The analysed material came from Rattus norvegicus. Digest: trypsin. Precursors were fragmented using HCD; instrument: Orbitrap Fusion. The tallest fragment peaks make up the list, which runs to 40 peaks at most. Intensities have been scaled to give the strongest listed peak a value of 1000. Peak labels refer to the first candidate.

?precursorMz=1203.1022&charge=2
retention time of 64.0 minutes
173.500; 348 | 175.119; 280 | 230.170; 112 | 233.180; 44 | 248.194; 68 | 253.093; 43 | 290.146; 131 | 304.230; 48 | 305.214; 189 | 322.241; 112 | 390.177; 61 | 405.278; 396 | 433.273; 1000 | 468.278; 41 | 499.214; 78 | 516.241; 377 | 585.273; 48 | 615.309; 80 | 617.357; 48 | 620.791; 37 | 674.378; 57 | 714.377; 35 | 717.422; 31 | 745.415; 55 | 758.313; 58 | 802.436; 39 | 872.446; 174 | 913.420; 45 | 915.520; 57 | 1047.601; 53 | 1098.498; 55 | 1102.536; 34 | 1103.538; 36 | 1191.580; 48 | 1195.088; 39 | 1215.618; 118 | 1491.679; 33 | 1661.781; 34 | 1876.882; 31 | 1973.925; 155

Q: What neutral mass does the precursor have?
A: Result 2404.190 Da; calc: (m/z − 1.00728) × 2.

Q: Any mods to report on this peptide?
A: Yes, it is modified: a TMTpro tag on the N-terminus and carbamidomethylation on C8.

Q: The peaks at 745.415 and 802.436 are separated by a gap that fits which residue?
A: That is a gap of 57.021, so it matches glycine (G) (residue mass 57.021).

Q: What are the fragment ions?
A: {"y1 +R": 175.12, "y2 +D": 290.15, "y4 +PE": 516.24, "y5 +V": 615.31, "y6 +V": 714.38, "y8 +GT": 872.45, "y10 +TE": 1102.54, "y11 +I": 1215.62, "b1 +(tmtpro)-Q": 433.27, "b3 +PS": 617.36, "b4 +G": 674.38, "b5 +A": 745.42, "b6 +G": 802.44, "b7 +L": 915.52, "y4-NH3": 499.21, "a1": 405.28, "a5": 717.42, "whole tag": 305.21, "y10 isotope": 1103.54}

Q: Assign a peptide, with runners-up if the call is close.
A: (tmtpro)-QPSGAGLC(cam)DITEGTVVPEDR
Match probability: 99%